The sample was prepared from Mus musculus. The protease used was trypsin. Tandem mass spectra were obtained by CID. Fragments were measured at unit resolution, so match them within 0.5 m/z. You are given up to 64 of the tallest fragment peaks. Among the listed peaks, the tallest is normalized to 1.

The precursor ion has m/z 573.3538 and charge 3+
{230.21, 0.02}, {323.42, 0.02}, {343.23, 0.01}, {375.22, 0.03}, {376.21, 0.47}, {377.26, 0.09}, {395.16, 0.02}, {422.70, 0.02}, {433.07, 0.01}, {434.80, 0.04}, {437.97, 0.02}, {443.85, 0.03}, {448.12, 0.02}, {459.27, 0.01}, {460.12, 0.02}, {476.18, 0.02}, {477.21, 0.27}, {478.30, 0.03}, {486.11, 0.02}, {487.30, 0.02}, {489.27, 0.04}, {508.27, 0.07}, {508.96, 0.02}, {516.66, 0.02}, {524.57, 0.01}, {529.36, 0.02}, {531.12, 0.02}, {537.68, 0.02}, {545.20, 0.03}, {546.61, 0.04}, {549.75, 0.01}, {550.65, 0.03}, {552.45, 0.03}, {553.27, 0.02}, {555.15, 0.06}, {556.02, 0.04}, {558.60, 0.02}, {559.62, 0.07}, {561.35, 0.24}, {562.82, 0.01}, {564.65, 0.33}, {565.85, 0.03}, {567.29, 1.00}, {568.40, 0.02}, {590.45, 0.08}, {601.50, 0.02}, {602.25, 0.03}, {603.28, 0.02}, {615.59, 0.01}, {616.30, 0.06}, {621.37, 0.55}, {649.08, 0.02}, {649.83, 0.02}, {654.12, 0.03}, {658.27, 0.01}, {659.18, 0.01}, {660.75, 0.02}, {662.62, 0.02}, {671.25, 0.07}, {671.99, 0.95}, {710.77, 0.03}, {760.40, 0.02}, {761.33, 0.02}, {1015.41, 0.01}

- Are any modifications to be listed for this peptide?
  Yes. The peptide carries the following: a TMT 6/10/11-plex tag on the N-terminus and a TMT 6/10/11-plex tag on K11.

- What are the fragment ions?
  376.21 y1
377.26 y1 isotope
443.85 b6 2+
477.21 y2
478.30 y2 isotope
564.65 b8 2+
567.29 precursor-H2O 3+
590.45 y3
621.37 b9 2+
671.99 b10 2+

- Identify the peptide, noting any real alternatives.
  #1 (tmt)-SLQQTVELLTK(tmt): 0.99